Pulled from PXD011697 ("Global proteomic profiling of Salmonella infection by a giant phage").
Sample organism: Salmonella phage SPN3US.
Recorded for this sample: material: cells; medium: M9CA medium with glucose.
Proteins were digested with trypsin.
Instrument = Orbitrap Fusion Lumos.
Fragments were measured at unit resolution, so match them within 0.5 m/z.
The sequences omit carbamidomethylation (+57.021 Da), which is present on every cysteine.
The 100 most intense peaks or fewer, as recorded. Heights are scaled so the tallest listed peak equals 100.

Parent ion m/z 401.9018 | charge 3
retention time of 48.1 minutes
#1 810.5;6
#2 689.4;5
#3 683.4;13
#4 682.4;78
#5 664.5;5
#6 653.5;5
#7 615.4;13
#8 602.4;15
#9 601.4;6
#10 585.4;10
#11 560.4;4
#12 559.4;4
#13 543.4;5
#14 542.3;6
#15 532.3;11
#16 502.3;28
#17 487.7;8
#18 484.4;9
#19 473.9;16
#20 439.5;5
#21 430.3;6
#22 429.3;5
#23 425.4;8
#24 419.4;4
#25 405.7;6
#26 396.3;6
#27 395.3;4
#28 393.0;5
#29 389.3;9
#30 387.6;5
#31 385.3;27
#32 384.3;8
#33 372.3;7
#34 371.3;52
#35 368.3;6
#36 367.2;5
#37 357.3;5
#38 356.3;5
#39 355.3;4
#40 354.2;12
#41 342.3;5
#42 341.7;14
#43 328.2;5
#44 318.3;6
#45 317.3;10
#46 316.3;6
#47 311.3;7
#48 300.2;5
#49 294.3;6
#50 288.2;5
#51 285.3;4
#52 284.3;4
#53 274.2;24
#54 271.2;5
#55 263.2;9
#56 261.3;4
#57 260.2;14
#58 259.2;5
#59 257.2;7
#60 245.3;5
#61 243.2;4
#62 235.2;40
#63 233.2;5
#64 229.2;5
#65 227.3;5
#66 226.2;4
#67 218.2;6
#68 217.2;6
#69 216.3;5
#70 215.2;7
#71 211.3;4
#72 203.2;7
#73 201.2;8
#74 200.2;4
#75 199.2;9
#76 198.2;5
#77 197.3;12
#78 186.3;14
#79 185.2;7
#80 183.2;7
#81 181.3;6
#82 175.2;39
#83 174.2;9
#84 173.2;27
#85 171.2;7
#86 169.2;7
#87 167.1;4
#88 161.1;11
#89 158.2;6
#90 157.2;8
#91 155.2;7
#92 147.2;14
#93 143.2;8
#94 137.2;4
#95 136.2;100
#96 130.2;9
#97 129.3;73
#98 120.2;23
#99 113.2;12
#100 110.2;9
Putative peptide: YVMKPTLPVR
Match confidence: firm, 99%
Modified residues: none; Chemical formula: C56H94N14O13S; Mass error: -0.8 ppm; Share of listed intensity explained: 38%; Backbone bonds with an ion: 8 of 9; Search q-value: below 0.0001; Measured neutral mass: 1202.684 Da; Order not fixed by the main ion series: Y1-V2
Peak labels: Y immonium 136.2, y1-H2O 157.2, y1 175.2, y3(2+) 186.3, a2 235.2, b2 263.2, y2 274.2, y6(2+) 341.7, y3-NH3 354.2, y3 371.3, y3 13C 372.3, y4 484.4, y5 585.4, y6 682.4, y6 13C 683.4, y7 810.5